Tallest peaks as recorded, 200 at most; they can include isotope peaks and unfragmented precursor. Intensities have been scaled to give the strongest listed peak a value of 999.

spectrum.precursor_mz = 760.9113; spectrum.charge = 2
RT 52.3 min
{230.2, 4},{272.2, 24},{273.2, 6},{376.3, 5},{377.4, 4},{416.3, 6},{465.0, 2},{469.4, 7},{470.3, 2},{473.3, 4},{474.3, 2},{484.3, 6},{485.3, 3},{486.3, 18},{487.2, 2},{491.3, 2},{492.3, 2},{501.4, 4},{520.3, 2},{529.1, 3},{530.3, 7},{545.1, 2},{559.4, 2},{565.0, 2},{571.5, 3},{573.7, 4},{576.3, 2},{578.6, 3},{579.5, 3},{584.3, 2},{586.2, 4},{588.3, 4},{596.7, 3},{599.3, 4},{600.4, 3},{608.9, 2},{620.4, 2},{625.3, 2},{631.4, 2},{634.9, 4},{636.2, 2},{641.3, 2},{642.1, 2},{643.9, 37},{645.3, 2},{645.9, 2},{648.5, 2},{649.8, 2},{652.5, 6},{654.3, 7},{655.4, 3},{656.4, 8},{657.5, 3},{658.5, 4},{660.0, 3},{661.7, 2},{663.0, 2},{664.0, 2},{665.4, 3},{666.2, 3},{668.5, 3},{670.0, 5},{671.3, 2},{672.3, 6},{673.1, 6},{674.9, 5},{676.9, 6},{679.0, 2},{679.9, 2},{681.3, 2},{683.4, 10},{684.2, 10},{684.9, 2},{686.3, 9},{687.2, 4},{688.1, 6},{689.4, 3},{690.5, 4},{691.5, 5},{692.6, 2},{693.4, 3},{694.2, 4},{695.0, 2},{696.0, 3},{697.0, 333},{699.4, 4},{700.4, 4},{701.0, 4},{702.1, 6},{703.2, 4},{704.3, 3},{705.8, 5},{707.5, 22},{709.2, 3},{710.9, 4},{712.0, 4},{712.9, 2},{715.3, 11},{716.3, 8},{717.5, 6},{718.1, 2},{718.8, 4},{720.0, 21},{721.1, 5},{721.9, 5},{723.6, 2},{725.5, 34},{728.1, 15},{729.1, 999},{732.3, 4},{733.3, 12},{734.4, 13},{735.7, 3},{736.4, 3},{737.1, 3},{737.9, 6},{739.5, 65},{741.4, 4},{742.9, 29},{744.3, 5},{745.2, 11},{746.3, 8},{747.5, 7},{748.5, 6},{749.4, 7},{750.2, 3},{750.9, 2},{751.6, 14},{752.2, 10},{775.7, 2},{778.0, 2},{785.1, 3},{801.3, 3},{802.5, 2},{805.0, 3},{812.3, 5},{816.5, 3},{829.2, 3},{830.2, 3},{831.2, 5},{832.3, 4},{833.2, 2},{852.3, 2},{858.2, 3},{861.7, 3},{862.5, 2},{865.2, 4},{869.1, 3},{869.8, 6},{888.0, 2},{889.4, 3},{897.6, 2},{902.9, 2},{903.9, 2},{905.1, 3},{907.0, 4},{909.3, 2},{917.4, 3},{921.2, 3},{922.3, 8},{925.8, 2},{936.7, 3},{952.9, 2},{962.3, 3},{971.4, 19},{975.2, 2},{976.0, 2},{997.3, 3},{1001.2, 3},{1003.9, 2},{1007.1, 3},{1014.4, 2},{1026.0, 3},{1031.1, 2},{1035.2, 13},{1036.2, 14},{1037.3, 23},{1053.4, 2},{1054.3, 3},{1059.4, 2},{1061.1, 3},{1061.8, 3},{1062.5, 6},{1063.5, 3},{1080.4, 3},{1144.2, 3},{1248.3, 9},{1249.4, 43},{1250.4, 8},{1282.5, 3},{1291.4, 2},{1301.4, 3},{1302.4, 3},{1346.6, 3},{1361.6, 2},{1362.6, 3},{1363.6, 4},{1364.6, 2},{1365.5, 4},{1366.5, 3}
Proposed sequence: [+229.1629]-M[+15.9949]M[+15.9949]QGGVGIPTIR - uncertain, 60%
Peak labels: no ion series assigned

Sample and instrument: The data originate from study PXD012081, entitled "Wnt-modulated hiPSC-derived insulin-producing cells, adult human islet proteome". Taxonomy: Homo sapiens. Sample conditions: run type: fraction series; material: hiPSC-derived pancreatic endocrine cells and adult pancreatic islets (mixed in TMT pool); extract: basic pH reversed-phase peptide fraction. Proteolysis: trypsin. Spectra were acquired by CID fragmentation; the instrument was Orbitrap Fusion. MS2 resolution: low (0.5 m/z tolerance).